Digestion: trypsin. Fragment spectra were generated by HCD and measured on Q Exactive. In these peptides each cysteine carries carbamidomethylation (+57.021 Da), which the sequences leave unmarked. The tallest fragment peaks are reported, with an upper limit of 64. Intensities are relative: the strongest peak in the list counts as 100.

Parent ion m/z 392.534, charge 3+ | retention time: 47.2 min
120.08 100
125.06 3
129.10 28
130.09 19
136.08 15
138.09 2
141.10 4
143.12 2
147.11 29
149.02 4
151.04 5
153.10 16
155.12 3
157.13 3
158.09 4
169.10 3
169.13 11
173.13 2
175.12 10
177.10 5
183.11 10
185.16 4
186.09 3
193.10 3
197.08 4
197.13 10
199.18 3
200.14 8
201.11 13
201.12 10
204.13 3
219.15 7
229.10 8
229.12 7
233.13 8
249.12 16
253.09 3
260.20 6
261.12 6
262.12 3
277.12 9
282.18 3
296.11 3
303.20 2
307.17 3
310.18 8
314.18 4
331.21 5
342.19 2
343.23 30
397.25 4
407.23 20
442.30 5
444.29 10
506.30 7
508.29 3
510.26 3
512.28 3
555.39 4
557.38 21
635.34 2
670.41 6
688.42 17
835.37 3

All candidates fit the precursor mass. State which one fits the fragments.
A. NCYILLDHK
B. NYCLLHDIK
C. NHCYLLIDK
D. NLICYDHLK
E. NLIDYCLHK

Answer: D

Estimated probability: 98%
Marked peaks: 129.10 y1-H2O, 130.09 y1-NH3, 136.08 immonium Y, 147.11 y1, 200.14 a2, 260.20 y2, 397.25 y3, 512.28 y4, 835.37 y6